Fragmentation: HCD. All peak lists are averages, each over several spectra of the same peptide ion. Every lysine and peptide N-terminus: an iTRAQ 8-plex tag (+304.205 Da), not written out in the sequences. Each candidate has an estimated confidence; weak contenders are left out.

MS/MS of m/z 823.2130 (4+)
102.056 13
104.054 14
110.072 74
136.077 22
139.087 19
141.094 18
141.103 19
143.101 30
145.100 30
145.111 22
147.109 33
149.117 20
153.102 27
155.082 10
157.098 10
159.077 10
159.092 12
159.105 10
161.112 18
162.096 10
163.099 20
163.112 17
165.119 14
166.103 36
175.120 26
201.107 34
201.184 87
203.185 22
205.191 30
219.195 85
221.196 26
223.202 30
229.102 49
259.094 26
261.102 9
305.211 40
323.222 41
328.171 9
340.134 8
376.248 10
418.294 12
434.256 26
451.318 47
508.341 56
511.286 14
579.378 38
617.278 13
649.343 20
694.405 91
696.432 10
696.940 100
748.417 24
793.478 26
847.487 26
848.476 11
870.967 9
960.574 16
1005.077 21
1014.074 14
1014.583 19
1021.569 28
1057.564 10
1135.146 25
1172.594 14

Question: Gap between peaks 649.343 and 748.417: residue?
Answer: With a residue mass of 99.068, valine (V) matches the gap of 99.074.

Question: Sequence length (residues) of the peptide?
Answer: The peptide has 22 residues.

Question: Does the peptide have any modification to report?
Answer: Yes, the following: deamidation on N19.

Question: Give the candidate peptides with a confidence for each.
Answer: ETNVVLKPGMTFTIEPMVN(deam)AGK (high)

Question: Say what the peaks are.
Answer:
- immonium E, 102.056
- immonium M, 104.054
- intact tag, 305.211
- int(PMV), 328.171
- b1, 434.256
- y1, 451.318
- y2, 508.341
- y7++, 511.286
- y3, 579.378
- b3, 649.343
- y4, 694.405
- b7++, 696.940
- b4, 748.417
- y5, 793.478
- b5, 847.487
- b5 isotope, 848.476
- b6, 960.574
- b13-H2O++, 1005.077
- b13++, 1014.074
- b13++ isotope, 1014.583
- y7, 1021.569
- b15++, 1135.146

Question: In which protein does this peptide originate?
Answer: Methionine aminopeptidase (map, P0AE18), residues 190 to 211.

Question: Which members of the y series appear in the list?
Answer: y1, y2, y3, y4, y5 and y7.

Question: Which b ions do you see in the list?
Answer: b1, b3, b4, b5, b6, b7, b13 and b15.